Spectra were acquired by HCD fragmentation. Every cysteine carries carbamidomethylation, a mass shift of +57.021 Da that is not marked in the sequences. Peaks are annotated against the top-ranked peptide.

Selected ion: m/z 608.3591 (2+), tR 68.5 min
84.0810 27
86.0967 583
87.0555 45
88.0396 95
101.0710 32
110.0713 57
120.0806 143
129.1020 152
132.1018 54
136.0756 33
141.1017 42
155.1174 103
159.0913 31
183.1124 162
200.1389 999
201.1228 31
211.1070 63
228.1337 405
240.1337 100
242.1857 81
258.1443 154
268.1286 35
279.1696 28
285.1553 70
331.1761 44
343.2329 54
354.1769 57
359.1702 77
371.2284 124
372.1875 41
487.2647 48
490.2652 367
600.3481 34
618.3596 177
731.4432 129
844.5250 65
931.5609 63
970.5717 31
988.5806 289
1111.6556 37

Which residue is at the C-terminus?
It is leucine or isoleucine (L/I).

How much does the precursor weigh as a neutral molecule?
Using (m/z − 1.00728) × 2, the mass is 1214.704 Da.

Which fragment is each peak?
Imm-K-NH3 (84.0810), Imm-L/I (86.0967), a1 (87.0555), Imm-F (120.0806), y1 (132.1018), int. SL-H2O (183.1124), a2 (200.1389), int. SL (201.1228), b2-NH3 (211.1070), b2 (228.1337), int. LGS-H2O (240.1337), int. LK (242.1857), int. LGS (258.1443), b3-NH3 (268.1286), y2 (279.1696), b3 (285.1553), b4-H2O (354.1769), int. PGGF (359.1702), int. LGSL (371.2284), b4 (372.1875), y5 (490.2652), y6 (618.3596), y7 (731.4432), y8 (844.5250), y9 (931.5609), y10-H2O (970.5717), y10 (988.5806)

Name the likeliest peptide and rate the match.
NLGSLLKPGGFL (99%)

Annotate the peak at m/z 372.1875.
The ion b4 accounts for m/z 372.1875: the first 4 residues (NLGS), charge 1+.